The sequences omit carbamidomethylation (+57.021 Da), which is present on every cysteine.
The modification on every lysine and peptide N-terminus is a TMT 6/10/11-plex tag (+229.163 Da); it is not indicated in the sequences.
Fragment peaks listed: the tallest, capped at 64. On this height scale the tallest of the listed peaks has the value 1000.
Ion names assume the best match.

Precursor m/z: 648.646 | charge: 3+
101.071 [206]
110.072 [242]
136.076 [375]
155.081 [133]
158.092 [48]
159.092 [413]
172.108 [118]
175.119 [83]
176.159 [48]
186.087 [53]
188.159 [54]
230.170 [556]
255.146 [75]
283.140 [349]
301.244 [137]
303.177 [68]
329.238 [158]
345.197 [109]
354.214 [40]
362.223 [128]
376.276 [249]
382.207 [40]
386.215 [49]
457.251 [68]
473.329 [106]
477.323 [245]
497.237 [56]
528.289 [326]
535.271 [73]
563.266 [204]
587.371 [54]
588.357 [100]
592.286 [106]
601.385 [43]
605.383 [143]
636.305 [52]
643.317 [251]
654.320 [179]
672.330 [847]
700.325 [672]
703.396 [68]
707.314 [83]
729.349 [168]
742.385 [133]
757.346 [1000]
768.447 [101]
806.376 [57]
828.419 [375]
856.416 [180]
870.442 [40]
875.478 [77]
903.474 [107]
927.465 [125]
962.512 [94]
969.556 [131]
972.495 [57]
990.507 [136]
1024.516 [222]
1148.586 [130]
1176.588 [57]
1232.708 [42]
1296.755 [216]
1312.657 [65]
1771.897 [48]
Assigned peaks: 175.119 is y1+; 303.177 is y3+; 592.286 is y6+; 707.314 is y7+; 806.376 is y8+; 345.197 is b1+; 563.266 is b2+; 700.325 is b3+; 757.346 is b4+; 856.416 is b5+; 158.092 is y1-NH3+; 386.215 is y4-CH4SO+; 457.251 is y5-CH4SO+; 528.289 is y6-CH4SO+; 643.317 is y7-CH4SO+; 742.385 is y8-CH4SO+; 870.442 is y9-CH4SO+; 927.465 is y10-CH4SO+; 1024.516 is y11-CH4SO+; 535.271 is a2+; 672.330 is a3+; 729.349 is a4+; 828.419 is a5+; 283.140 is int PGQ; 382.207 is int VPGQ; 497.237 is int PGQVD; 101.071 is Q immonium; 110.072 is H immonium; 159.092 is W immonium; 230.170 is cleaved tag
Best candidate: DW[Dioxidation]HGVPGQVDAAM[Oxidation]AGR
P(correct): 0.90
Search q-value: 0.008
Source protein: Vitronectin (VTN, P04004)
Species: Homo sapiens

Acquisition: Species of origin: Homo sapiens. Conditions of this sample: material: secretome (cell culture supernatant). The digest was prepared with trypsin. Acquired on Q Exactive.